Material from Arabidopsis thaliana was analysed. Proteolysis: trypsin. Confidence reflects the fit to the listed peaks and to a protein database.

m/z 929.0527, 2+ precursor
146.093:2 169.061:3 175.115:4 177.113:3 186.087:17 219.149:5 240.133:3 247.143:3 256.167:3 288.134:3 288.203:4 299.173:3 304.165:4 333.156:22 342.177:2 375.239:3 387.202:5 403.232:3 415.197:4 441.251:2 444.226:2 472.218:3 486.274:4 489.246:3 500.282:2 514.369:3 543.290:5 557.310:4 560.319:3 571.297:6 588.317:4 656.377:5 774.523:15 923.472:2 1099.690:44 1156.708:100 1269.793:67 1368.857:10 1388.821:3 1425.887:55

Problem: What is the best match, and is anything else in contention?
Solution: GQFVGVLGPLDFILILR [0.99]

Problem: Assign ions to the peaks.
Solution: [(169.06, "b2-NH3"), (186.09, "b2"), (219.15, "int FV-CO"), (247.14, "int FV"), (256.17, "int VGV"), (288.20, "y2"), (304.17, "int FVG"), (333.16, "b3"), (403.23, "int FVGV"), (415.20, "b4-NH3"), (472.22, "b5-NH3"), (489.25, "b5"), (514.37, "y4"), (560.32, "a6"), (588.32, "b6"), (774.52, "y6"), (1099.69, "y9"), (1156.71, "y10"), (1269.79, "y11"), (1368.86, "y12"), (1425.89, "y13")]